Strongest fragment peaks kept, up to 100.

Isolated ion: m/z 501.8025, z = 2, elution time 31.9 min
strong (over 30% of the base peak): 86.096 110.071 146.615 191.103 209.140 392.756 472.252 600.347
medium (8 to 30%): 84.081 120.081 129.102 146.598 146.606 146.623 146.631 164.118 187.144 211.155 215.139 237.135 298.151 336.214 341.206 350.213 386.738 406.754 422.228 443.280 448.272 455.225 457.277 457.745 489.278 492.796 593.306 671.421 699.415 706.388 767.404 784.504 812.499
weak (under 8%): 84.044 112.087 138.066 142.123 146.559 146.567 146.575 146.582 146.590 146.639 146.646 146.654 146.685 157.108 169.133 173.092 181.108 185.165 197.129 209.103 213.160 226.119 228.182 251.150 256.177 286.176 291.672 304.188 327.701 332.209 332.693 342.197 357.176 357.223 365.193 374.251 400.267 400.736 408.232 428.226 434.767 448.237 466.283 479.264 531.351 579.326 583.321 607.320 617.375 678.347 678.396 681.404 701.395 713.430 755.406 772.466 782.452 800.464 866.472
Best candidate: RVTDKVLTA, secure
Monoisotopic mass: 1001.5869 Da | Error: +3.5 ppm | From protein: MRG/MORF4L-binding protein (MRGBP, Q9NV56) | Species: Homo sapiens | Measured neutral mass: 1001.590 Da
Peak assignments: 191.103 -> y2 +TA, 304.188 -> y3 +L, 531.351 -> y5 +KV, 256.177 -> b2 +RV, 357.223 -> b3 +T, 472.252 -> b4 +D, 600.347 -> b5 +K, 699.415 -> b6 +V, 350.213 -> b6^2, 812.499 -> b7 +L, 406.754 -> b7^2, 457.277 -> b8^2 +T, 173.092 -> y2-H2O, 286.176 -> y3-H2O, 455.225 -> b4-NH3, 583.321 -> b5-NH3, 291.672 -> b5-H2O^2, 681.404 -> b6-H2O, 341.206 -> b6-H2O^2, 448.272 -> b8-H2O^2, 228.182 -> a2, 671.421 -> a6, 784.504 -> a7, 492.796 -> prec-H2O^2, 84.081 -> imm K-NH3, 86.096 -> imm L/I, 112.087 -> imm R-NH3
Probably mixed in: HVIENLHAA (2+, m/z 502.27): 237.135 -> b2, 298.151 -> y3, 479.264 -> b4, 593.306 -> b5, 706.388 -> b6, 767.404 -> y7, 866.472 -> y8

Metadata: organism=Homo sapiens. Sample details: run type: fraction series; strain: SK-N-MC expressing HLA-A*02:01; material: cells; health: Ewing sarcoma; treatment: interferon gamma; dose: 100 IU/mL; time: 24 h; extract: HLA class I peptides (bb7.2 immunoprecipitation); fraction: 2. There was no protease digestion in this experiment. Instrument: Orbitrap Fusion; fragmentation: HCD.